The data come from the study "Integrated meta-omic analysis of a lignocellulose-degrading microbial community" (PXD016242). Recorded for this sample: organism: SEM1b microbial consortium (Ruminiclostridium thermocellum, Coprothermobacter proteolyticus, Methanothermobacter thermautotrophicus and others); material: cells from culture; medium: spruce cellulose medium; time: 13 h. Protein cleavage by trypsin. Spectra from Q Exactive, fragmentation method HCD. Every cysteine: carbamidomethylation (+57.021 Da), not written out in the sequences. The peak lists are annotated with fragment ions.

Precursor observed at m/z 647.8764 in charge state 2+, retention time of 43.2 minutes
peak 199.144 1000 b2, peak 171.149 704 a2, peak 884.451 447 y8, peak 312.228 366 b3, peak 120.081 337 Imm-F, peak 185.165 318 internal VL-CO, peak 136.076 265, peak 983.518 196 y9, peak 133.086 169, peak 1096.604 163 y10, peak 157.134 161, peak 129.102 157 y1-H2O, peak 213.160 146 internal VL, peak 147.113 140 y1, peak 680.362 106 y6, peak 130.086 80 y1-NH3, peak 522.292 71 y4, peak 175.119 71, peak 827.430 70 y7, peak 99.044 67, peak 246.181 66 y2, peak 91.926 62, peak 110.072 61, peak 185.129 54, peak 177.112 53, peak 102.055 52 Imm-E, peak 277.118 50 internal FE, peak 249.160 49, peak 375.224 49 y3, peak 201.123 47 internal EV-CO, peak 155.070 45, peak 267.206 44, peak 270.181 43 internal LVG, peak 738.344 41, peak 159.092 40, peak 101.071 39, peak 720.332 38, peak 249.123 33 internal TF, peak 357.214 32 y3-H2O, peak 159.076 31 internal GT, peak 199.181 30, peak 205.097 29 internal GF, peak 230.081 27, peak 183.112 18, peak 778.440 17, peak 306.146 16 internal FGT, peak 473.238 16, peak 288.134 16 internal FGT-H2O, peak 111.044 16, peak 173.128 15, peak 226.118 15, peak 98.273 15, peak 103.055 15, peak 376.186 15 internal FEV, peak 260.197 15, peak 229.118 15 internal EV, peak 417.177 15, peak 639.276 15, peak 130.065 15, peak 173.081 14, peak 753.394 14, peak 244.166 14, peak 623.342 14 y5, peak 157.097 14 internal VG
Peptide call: VVLVGFGTFEVK
Assignment confidence: near certain
Mass error: +3.8 ppm; Matched intensity: 76%; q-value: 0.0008; From protein: DNA-binding protein HU (hup, L7VSA5); Location: 42-53; Species: Thermoclostridium stercorarium; Observed mass: 1293.738 Da; Residues whose order the peaks leave open: none